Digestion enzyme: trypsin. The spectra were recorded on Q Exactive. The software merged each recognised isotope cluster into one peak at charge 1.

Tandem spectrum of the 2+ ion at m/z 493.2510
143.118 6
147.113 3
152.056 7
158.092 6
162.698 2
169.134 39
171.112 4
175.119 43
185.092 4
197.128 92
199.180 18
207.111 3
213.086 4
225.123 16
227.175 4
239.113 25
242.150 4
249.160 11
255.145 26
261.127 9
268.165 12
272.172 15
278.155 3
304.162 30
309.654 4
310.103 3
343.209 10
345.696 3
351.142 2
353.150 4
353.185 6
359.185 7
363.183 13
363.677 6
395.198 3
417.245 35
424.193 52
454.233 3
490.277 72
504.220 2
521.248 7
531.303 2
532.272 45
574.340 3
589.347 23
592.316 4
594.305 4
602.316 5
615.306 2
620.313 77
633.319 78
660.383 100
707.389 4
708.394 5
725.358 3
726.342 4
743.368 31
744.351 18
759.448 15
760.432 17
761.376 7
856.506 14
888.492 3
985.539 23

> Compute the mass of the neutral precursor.
M = (m/z − 1.00728) × 2 = 984.487 Da.

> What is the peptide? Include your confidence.
[Gln->pyro-Glu]-QIQTDLER (prob. 99%)

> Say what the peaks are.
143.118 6 unknown
147.113 3 unknown
152.056 7 unknown
158.092 6 y1-17
162.698 2 unknown
169.134 39 unknown
171.112 4 unknown
175.119 43 y1
185.092 4 unknown
197.128 92 a2
199.180 18 unknown
207.111 3 b2-18
213.086 4 unknown
225.123 16 b2
227.175 4 unknown
239.113 25 unknown
242.150 4 unknown
249.160 11 unknown
255.145 26 unknown
261.127 9 unknown
268.165 12 unknown
272.172 15 unknown
278.155 3 unknown
304.162 30 y2
309.654 4 unknown
310.103 3 unknown
343.209 10 unknown
345.696 3 unknown
351.142 2 unknown
353.150 4 unknown
353.185 6 b3
359.185 7 unknown
363.183 13 unknown
363.677 6 unknown
395.198 3 unknown
417.245 35 y3
424.193 52 unknown
454.233 3 b4
490.277 72 unknown
504.220 2 unknown
521.248 7 unknown
531.303 2 unknown
532.272 45 y4
574.340 3 unknown
589.347 23 unknown
592.316 4 unknown
594.305 4 unknown
602.316 5 unknown
615.306 2 y5-18
620.313 77 unknown
633.319 78 y5
660.383 100 unknown
707.389 4 unknown
708.394 5 unknown
725.358 3 unknown
726.342 4 unknown
743.368 31 y6-18
744.351 18 y6-17
759.448 15 unknown
760.432 17 unknown
761.376 7 y6
856.506 14 unknown
888.492 3 unknown
985.539 23 unknown